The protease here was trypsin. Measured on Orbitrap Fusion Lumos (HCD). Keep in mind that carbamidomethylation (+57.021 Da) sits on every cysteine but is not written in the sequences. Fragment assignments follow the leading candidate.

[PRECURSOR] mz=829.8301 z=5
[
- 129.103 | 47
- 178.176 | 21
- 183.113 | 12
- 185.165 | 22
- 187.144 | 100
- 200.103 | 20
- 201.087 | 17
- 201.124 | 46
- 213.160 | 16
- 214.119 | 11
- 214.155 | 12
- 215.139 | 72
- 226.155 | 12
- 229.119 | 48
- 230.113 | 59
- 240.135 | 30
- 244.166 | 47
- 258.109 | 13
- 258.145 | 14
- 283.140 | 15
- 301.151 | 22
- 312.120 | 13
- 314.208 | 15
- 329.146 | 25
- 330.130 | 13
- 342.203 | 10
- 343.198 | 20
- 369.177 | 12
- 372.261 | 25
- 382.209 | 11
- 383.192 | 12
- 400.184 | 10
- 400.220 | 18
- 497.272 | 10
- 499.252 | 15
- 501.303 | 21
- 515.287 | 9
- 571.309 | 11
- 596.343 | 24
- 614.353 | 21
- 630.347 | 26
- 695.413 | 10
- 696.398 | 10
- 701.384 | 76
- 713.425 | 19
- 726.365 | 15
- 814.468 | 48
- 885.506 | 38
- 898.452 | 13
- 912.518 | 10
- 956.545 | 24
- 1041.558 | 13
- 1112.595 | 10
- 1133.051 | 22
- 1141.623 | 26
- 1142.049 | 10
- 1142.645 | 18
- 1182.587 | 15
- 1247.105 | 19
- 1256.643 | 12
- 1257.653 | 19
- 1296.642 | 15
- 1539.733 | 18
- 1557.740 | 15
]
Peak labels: 129.103 (y1-H2O), 183.113 (VT-H2O internal), 185.165 (LV-CO internal), 187.144 (a2), 200.103 (AQ internal), 201.087 (EA internal), 201.124 (VT internal), 213.160 (LV internal), 214.119 (VN internal), 215.139 (b2), 226.155 (y2-H2O), 229.119 (VE internal), 230.113 (TQ internal), 240.135 (EK-H2O internal), 244.166 (y2), 258.109 (QE internal), 258.145 (EK internal), 283.140 (VNS-H2O internal), 301.151 (VNS internal), 312.120 (AEE-H2O internal), 314.208 (b3), 329.146 (AQE internal), 330.130 (AEE internal), 342.203 (IVE internal), 343.198 (TQI internal), 372.261 (y3), 400.184 (AQEA internal), 400.220 (VNSV internal), 497.272 (b5-H2O), 501.303 (y4), 515.287 (b5), 596.343 (b6-H2O), 614.353 (b6), 630.347 (y5), 695.413 (b7-H2O), 696.398 (b7-NH3), 701.384 (y6), 713.425 (b7), 814.468 (y7), 885.506 (y8), 912.518 (b9), 956.545 (y9), 1041.558 (b10), 1112.595 (b11), 1133.051 (y22++), 1141.623 (y11), 1182.587 (y23++), 1247.105 (y24++), 1296.642 (y25++), 1539.733 (y15)
Leading candidate: TLVNSVVAQEAVTQIVEVGTMVTHVGDEN(-17.03)GQAAIAEEKPK (leaning, 70%)
Measured neutral mass: 4144.114 Da